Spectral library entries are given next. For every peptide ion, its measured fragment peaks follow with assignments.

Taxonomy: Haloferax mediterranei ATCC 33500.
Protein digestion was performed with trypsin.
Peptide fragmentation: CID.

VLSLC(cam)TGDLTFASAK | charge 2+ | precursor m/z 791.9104
55.054 220; 72.080 522 Imm-V; 84.044 133; 84.079 194; 86.097 575 Imm-L/I;
87.098 156; 101.072 115; 120.078 160 Imm-F; 133.041 164 Imm-C(cam); 147.113 245 y1;
169.099 122; 185.164 811 a2; 201.144 125; 213.159 999 b2; 221.097 129;
240.132 104; 270.177 147; 274.116 105; 275.124 197; 282.179 325 b3-H2O;
288.132 121; 300.193 222 b3; 305.179 131 y3; 313.185 103; 341.097 130;
353.184 190; 369.211 148 y7^2; 376.216 129 y4; 377.225 104; 383.225 117;
385.280 298; 395.256 321; 396.267 106; 401.235 184; 402.180 136;
442.203 210; 449.207 155; 456.748 126; 463.203 198; 475.258 144;
483.206 157; 507.234 171; 567.182 136; 573.297 260 b5; 577.268 107 y11-NH3^2;
585.784 333 y11^2; 609.256 166; 617.333 119; 623.916 108; 633.304 135 y12-H2O^2;
642.320 177 y12^2; 643.308 170; 649.923 123; 657.579 125; 659.801 113;
660.160 103; 663.896 176; 670.318 145; 685.845 216 y13^2; 695.882 151;
706.405 135; 728.046 122; 732.995 148; 733.871 130 y14-NH3^2; 737.415 119 y7;
742.385 122 y14^2; 746.459 139; 748.426 273; 762.633 109; 765.378 326;
771.372 187; 774.407 329; 776.714 310; 777.051 204; 777.742 172;
782.148 173; 782.357 106; 788.108 205; 834.399 104; 841.368 112;
857.657 161; 862.756 214; 881.383 161; 882.917 154; 893.931 164;
909.462 380 y9; 925.703 221; 928.464 112; 932.609 214; 939.126 167;
956.883 184; 976.483 126; 1010.519 561 y10; 1090.510 133; 1095.547 122;
1170.539 458 y11; 1172.643 136; 1284.635 123; 1370.649 313 y13; 1651.800 124
Certainty: 99%